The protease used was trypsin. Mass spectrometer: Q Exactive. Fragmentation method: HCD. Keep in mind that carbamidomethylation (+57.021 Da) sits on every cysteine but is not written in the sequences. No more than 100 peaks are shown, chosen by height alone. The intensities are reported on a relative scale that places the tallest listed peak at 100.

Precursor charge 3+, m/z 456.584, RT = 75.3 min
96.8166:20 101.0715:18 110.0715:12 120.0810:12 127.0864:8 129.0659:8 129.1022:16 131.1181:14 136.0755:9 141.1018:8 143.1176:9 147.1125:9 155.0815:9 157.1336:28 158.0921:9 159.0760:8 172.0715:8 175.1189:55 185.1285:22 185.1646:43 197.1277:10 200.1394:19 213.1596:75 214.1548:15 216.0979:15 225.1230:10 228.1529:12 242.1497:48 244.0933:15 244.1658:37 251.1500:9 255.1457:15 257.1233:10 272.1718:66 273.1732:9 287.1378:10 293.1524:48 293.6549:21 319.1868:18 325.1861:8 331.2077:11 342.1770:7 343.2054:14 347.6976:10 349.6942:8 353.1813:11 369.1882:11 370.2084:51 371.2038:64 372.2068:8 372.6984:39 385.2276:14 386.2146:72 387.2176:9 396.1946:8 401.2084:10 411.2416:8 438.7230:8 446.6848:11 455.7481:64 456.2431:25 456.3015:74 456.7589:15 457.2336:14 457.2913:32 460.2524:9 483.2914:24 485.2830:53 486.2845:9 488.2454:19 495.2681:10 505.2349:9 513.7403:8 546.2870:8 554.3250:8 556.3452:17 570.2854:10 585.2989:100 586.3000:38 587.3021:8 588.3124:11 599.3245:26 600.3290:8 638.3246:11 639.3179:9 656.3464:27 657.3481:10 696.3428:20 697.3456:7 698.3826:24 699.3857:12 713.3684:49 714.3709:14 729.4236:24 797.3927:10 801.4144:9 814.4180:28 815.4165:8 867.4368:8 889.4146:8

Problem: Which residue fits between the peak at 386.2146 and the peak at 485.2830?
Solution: With a residue mass of 99.0684, valine (V) matches the gap of 99.0684.

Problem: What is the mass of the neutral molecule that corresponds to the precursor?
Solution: From (m/z − 1.00728) × 3 we get 1366.730 Da.

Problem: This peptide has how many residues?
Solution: 13 residues.

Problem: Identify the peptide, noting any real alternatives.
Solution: LQQIATGGNVNPR
P(correct): 99%
Other possibilities: nothing close

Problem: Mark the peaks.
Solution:
101.0715  imm. Q
158.0921  y1-NH3
175.1189  y1
214.1548  a2
216.0979  internal TGG
225.1230  b2-NH3
242.1497  b2
255.1457  y2-NH3
272.1718  y2
273.1732  y2 isotope
353.1813  b3-NH3
369.1882  y3-NH3
370.2084  b3
386.2146  y3
387.2176  y3 isotope
483.2914  b4
485.2830  y4
486.2845  y4 isotope
554.3250  b5
599.3245  y5
600.3290  y5 isotope
639.3179  y6-NH3
656.3464  y6
657.3481  y6 isotope
696.3428  y7-NH3
697.3456  y7-NH3 isotope
713.3684  y7
714.3709  y7 isotope
797.3927  y8-NH3
814.4180  y8
815.4165  y8 isotope
867.4368  y9-H2O

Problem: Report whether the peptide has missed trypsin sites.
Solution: It has none.

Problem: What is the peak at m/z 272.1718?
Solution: m/z 272.1718 is y2: the last 2 residues (PR), charge 1+.